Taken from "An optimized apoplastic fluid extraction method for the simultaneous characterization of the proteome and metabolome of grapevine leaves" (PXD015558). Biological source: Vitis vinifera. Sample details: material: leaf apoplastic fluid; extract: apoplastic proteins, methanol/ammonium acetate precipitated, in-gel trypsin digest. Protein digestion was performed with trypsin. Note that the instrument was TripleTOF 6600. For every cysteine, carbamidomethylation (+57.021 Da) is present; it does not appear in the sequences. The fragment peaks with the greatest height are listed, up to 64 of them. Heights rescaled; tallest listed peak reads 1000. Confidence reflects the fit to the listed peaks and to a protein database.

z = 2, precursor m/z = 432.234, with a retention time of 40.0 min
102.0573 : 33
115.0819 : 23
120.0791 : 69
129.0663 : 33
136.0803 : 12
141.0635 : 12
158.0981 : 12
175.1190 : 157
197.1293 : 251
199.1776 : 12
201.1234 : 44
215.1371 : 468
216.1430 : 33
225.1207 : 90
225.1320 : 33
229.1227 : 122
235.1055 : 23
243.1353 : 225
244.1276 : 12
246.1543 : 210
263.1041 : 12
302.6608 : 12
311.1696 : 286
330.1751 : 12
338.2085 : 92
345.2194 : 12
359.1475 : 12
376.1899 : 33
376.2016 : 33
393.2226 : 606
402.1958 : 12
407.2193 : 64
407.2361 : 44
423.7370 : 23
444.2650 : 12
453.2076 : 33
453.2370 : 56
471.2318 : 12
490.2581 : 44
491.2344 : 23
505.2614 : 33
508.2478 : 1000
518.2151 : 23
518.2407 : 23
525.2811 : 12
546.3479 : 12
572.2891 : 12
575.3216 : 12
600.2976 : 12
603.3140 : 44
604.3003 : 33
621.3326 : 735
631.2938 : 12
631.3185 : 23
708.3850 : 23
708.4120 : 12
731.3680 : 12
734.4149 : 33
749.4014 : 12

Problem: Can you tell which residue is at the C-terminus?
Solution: Arginine (R).

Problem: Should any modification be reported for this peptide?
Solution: The answer is no.

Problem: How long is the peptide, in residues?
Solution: 7 residues.

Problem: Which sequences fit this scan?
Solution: ELLDFAR - 0.99

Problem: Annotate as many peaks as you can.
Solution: [(508.2478, "y4"), (621.3326, "y5"), (393.2226, "y3"), (215.1371, "a2"), (311.1696, "y5^2+"), (243.1353, "b2"), (246.1543, "y2"), (175.1190, "y1"), (338.2085, "b3-18"), (225.1207, "b2-18"), (120.0791, "F immonium"), (453.2370, "b4-18"), (102.0573, "E immonium"), (216.1430, "a2 iso1"), (376.1899, "int LDF"), (604.3003, "y5-17"), (734.4149, "y6"), (235.1055, "int DF-28"), (263.1041, "int DF"), (302.6608, "y5-17^2+"), (600.2976, "b5-18")]

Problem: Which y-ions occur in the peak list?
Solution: y1, y2, y3, y4, y5 and y6.

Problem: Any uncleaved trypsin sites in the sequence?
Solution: No missed cleavages.

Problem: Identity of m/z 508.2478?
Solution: m/z 508.2478 is identified as y4, representing the last 4 residues (DFAR), charge 1+.